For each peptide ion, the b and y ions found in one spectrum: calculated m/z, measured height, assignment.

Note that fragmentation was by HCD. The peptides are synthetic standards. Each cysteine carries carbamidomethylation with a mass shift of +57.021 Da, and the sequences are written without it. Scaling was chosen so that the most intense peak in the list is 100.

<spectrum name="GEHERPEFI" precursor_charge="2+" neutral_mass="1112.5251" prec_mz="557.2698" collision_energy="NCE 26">
<productMz>132.102 187.071 279.170 324.130 418.188 453.173 464.238 491.723 505.266 528.759 609.274 661.367 790.409 835.369 927.468 982.438</productMz>
<I>6.04 4.82 9.88 13.33 14.39 6.66 100.00 47.71 10.02 5.51 13.54 12.38 33.42 15.08 13.93 11.68</I>
<assignment>"y1" "b2" "y2" "b3" "b7++" "b4" "y7++" "b8++" "y4" "y8++" "b5" "y5" "y6" "b7" "y7" "b8"</assignment>
</spectrum>

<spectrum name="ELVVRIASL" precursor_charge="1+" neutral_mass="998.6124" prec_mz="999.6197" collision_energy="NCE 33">
<productMz>243.134 342.202 441.271 559.356 597.372 658.425 710.456 757.493 781.493 868.525 870.577</productMz>
<I>81.88 98.54 23.78 24.04 100.00 14.34 15.60 21.25 24.95 47.78 93.70</I>
<assignment>"b2" "b3" "b4" "y5" "b5" "y6" "b6" "y7" "b7" "b8" "y8"</assignment>
</spectrum>

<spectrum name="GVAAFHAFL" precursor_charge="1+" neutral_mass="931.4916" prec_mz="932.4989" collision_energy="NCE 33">
<productMz>157.097 228.134 299.171 446.240 487.266 583.299 654.336 801.404</productMz>
<I>21.59 96.19 100.00 31.01 81.84 98.19 94.14 15.55</I>
<assignment>"b2" "b3" "b4" "b5" "y4" "b6" "b7" "b8"</assignment>
</spectrum>

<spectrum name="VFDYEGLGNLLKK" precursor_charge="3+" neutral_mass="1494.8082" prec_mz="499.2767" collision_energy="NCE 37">
<productMz>147.113 247.144 275.208 336.724 362.171 388.292 393.266 421.777 486.298 501.376 567.830 615.419 625.343 672.440 698.877 785.524 842.546 971.588 1134.652 1249.679</productMz>
<I>23.62 15.72 42.33 1.04 15.33 25.20 3.71 8.02 5.80 16.39 11.92 10.15 11.05 79.88 4.84 20.17 100.00 48.44 14.17 5.21</I>
<assignment>"y1" "b2" "y2" "y6++" "b3" "y3" "y7++" "y8++" "y9++" "y4" "y10++" "y5" "y11++" "y6" "y12++" "y7" "y8" "y9" "y10" "y11"</assignment>
</spectrum>

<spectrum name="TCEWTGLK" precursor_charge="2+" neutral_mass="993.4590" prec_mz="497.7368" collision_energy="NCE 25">
<productMz>147.113 260.197 262.086 317.218 391.128 418.266 447.213 577.208 604.345 678.255 733.388 735.277 848.361 893.419</productMz>
<I>8.94 2.37 42.33 8.86 8.63 11.88 37.35 1.94 27.86 1.15 100.00 1.07 1.29 18.66</I>
<assignment>"y1" "y2" "b2" "y3" "b3" "y4" "y7++" "b4" "y5" "b5" "y6" "b6" "b7" "y7"</assignment>
</spectrum>

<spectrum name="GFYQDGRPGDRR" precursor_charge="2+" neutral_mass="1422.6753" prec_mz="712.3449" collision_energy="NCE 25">
<productMz>175.119 331.220 407.226 625.289 824.369 1093.470 1249.571</productMz>
<I>87.11 61.87 100.00 20.69 5.04 51.90 52.39</I>
<assignment>"y1" "y2" "y7++" "b11++" "b7" "b10" "b11"</assignment>
</spectrum>

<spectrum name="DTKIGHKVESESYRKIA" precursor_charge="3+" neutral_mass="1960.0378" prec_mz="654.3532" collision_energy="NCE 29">
<productMz>173.092 203.139 217.082 258.145 331.234 345.177 369.219 390.722 440.256 458.261 477.256 487.335 504.777 515.282 548.293 591.312 612.815 650.398 652.341 655.359 723.889 737.430 752.399 780.436 808.941 866.473 872.989 879.960 953.505 1082.548 1181.616 1309.711</productMz>
<I>1.25 5.11 9.47 1.61 2.76 10.55 4.46 18.49 25.12 17.72 7.24 2.54 15.58 6.35 4.03 7.01 9.38 5.94 9.55 100.00 15.32 15.56 71.29 4.47 58.30 11.00 16.66 8.67 20.12 21.53 10.96 2.54</I>
<assignment>"b3++" "y2" "b2" "b5++" "y3" "b3" "y6++" "b7++" "b8++" "b4" "y8++" "y4" "b9++" "b5" "b10++" "y10++" "b11++" "y5" "b6" "y11++" "y12++" "y6" "y13++" "b7" "y14++" "y7" "y15++" "b15++" "y8" "y9" "y10" "y11"</assignment>
</spectrum>

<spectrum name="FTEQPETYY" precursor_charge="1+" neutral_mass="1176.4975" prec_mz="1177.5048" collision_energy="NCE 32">
<productMz>182.081 249.123 345.145 378.166 446.192 506.225 575.235 603.277 672.288 732.320 800.346 833.368 996.431</productMz>
<I>9.91 62.11 35.38 29.13 24.12 37.60 4.61 5.73 100.00 5.01 2.25 4.42 2.31</I>
<assignment>"y1" "b2" "y2" "b3" "y3" "b4" "y4" "b5" "y5" "b6" "y6" "b7" "b8"</assignment>
</spectrum>

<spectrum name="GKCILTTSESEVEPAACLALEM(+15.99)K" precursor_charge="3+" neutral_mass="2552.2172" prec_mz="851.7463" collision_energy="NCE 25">
<productMz>147.113 186.124 294.148 423.191 536.275 560.280 603.787 607.312 624.802 653.321 673.370 717.843 720.396 766.369 774.418 837.406 861.450 880.427 951.464 990.492 1009.482 1022.501 1077.525 1119.554 1184.558 1206.567 1248.596 1248.605 1305.635 1434.678</productMz>
<I>6.93 2.59 6.00 10.94 10.43 100.00 20.43 12.15 5.99 17.88 20.20 17.85 9.57 3.75 13.11 10.18 5.83 14.29 8.73 6.68 9.55 10.18 5.91 78.61 16.85 11.36 21.84 21.84 6.44 19.84</I>
<assignment>"y1" "b2" "y2" "y3" "y4" "y10++" "b11++" "y5" "y11++" "b12++" "b6" "b13++" "y6" "b14++" "b7" "b16++" "b8" "y7" "y8" "b9" "b19++" "y9" "b10" "y10" "y21++" "b11" "y11" "y22++" "b12" "b13"</assignment>
</spectrum>

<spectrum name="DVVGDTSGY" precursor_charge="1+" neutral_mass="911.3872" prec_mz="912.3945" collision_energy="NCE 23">
<productMz>182.081 215.103 239.103 314.171 326.135 371.193 427.182 486.219 542.209 587.267 599.231 674.299 698.299 731.321 797.368</productMz>
<I>1.73 13.50 3.72 19.36 9.49 11.59 21.48 25.81 11.83 82.76 70.31 46.26 100.00 30.69 1.22</I>
<assignment>"y1" "b2" "y2" "b3" "y3" "b4" "y4" "b5" "y5" "b6" "y6" "b7" "y7" "b8" "y8"</assignment>
</spectrum>

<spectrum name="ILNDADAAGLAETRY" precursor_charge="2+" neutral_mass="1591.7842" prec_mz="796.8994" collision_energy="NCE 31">
<productMz>182.081 227.175 338.182 341.218 439.230 456.245 476.248 527.282 568.273 639.310 642.309 713.346 740.357 752.394 784.384 809.415 841.405 880.452 951.489 1066.516 1137.553 1252.580 1366.623 1479.707</productMz>
<I>5.70 46.56 6.04 10.80 34.38 14.09 2.27 4.39 18.87 44.38 4.55 2.91 1.43 15.08 2.37 100.00 2.16 73.00 62.79 64.40 36.87 30.27 59.28 5.75</I>
<assignment>"y1" "b2" "y2" "b3" "y3" "b4" "y9++" "b5" "y4" "y5" "b6" "b7" "y14++" "y6" "b8" "y7" "b9" "y8" "y9" "y10" "y11" "y12" "y13" "y14"</assignment>
</spectrum>